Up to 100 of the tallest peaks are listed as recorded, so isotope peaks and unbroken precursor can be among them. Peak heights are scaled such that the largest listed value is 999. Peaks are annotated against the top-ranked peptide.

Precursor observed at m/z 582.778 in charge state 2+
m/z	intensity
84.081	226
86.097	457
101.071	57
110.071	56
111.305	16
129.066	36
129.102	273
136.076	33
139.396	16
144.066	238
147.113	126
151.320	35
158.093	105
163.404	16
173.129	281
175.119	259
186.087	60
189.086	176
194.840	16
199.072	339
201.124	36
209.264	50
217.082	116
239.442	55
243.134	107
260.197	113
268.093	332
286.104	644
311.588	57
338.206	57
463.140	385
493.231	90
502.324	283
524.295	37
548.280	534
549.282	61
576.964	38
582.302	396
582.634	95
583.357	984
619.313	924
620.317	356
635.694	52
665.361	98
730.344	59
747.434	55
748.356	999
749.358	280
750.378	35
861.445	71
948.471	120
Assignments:
ion	m/z
y1	175.119
y5	548.280
y6	619.313
y7	748.356
y8	861.445
y9	948.471
b2	217.082
y1-NH3	158.093
y7-H2O	730.344
b2-H2O	199.072
b3-H2O	286.104
a2	189.086
internal AG	129.066
internal SL-CO	173.129
internal SL	201.124
internal LE	243.134
imm L/I	86.097
imm Q	101.071
y5 M+1	549.282
y6 M+1	620.317
y7 M+1	749.358
Top candidate: DTSLEAGTQSR, probability 0.99
Elemental formula: C45H77N15O21
Monoisotopic mass: 1163.5418 Da
Bond coverage: 6 of 10
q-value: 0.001
Neutral mass: 1163.541 Da

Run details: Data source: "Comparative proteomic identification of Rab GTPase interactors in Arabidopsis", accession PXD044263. Sample origin: Arabidopsis thaliana. Liquid-grown seedling roots treated with NAA; DTSSP crosslinking, microsome solubilisation in CHAPS, anti-GFP magnetic bead co-IP; short SDS-PAGE, in-gel trypsin digestion; C18 nanoLC 60 min gradient, Q Exactive HF, top-12 HCD. Sample conditions: strain: Col-0; material: roots; treatment: naphthyl acetic acid; dose: 5 µM; time: 3 days after treatment (17 days growth); medium: 0.3x Murashige and Skoog, 1% sucrose, liquid; extract: anti-GFP co-immunoprecipitation of crosslinked microsomes. enzyme=trypsin.